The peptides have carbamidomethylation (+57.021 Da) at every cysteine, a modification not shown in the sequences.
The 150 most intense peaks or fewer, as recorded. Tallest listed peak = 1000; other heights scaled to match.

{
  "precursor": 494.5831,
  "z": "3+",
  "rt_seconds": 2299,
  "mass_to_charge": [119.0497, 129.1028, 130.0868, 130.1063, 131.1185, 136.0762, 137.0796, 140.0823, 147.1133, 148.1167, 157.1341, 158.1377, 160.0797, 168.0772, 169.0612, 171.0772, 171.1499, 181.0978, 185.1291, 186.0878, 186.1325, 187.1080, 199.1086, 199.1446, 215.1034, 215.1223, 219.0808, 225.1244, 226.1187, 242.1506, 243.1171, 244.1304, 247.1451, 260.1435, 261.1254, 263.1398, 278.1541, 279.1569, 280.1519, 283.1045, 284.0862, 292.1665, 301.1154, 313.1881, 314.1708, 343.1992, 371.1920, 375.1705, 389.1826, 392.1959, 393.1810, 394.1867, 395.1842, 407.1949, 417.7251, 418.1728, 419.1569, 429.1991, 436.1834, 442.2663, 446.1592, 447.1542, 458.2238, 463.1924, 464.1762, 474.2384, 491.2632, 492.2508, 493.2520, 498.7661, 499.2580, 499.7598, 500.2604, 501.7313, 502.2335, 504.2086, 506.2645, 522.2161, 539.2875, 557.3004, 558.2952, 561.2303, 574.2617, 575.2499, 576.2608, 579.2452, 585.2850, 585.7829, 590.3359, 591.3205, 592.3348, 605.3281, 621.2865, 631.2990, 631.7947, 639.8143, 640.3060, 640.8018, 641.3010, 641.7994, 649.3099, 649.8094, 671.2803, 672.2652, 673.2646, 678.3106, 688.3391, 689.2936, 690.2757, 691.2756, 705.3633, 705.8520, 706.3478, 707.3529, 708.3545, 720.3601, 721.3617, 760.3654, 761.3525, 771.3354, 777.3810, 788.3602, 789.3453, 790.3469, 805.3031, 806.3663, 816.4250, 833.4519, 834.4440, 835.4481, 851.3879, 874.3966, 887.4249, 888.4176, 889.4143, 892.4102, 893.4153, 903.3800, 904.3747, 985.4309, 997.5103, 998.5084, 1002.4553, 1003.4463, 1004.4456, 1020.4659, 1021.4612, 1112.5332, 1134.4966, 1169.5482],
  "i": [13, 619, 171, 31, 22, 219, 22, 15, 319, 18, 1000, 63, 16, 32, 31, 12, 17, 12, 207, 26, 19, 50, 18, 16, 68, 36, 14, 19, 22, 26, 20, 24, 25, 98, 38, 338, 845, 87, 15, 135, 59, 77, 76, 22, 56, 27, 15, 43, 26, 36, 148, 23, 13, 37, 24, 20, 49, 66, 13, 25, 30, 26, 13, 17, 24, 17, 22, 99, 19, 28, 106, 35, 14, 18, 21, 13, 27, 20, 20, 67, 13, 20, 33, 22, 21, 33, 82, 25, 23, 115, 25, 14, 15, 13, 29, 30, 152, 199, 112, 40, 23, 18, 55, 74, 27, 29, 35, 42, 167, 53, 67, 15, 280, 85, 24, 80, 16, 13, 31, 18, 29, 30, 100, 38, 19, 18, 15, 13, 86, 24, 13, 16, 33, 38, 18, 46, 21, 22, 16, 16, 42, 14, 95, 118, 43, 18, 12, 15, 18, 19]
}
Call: ALQGDYKDVVN(deam)MK (prob. 99%)
Modified residues: deamidation on N11
Chemical formula: C64H104N16O22S
Calculated mass: 1480.7232 Da
From protein: Transmembrane and coiled-coil domain-containing protein 3 (TMCO3, Q6UWJ1)
Position in protein: 120-132
Species: Homo sapiens
Precursor neutral mass: 1480.727 Da
Peak labels: y1-H2O+ at 129.1028 | y1-NH3+ at 130.0868 | y1-H2O+ isotope at 130.1063 | imm. Y at 136.0762 | imm. Y isotope at 137.0796 | y1+ at 147.1133 | y1+ isotope at 148.1167 | a2+ at 157.1341 | a2+ isotope at 158.1377 | int VV-CO at 171.1499 | b2+ at 185.1291 | int QG at 186.0878 | b2+ isotope at 186.1325 | int DV-CO at 187.1080 | int VV at 199.1446 | int DV at 215.1034 | int LQ at 242.1506 | int KD at 244.1304 | y2-H2O+ at 260.1435 | y2-NH3+ at 261.1254 | y2+ at 278.1541 | y2+ isotope at 279.1569 | int YK at 292.1665 | int QGD at 301.1154 | b3+ at 313.1881 | int DVV at 314.1708 | int KDV at 343.1992 | y3-H2O+ at 375.1705 | y3+ at 393.1810 | y3+ isotope at 394.1867 | int DYK at 407.1949 | y7++ at 417.7251 | int DVVN(deam) at 429.1991 | int KDVV at 442.2663 | int QGDY at 464.1762 | y4-H2O+ at 474.2384 | y4+ at 492.2508 | y4+ isotope at 493.2520 | y8++ at 499.2580 | y8++ isotope at 499.7598 | y8++ 2nd isotope at 500.2604 | int YKDV at 506.2645 | y10++ at 585.2850 | y10++ isotope at 585.7829 | y5+ at 591.3205 | y11-H2O++ at 640.3060 | y11-NH3++ at 640.8018 | y11-NH3++ isotope at 641.3010 | y11-NH3++ 2nd isotope at 641.7994 | y11++ at 649.3099 | y11++ isotope at 649.8094 | y6-H2O+ at 688.3391 | y12++ at 705.8520 | y6+ at 706.3478 | y6+ isotope at 707.3529 | y6+ 2nd isotope at 708.3545 | y7-H2O+ at 816.4250 | y7+ at 834.4440 | y7+ isotope at 835.4481 | b8-NH3+ at 874.3966 | y8+ at 997.5103 | y8+ isotope at 998.5084 | y9+ at 1112.5332 | y10+ at 1169.5482

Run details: Origin (species): Homo sapiens. Protease for the digest: trypsin. Fragmentation type: HCD.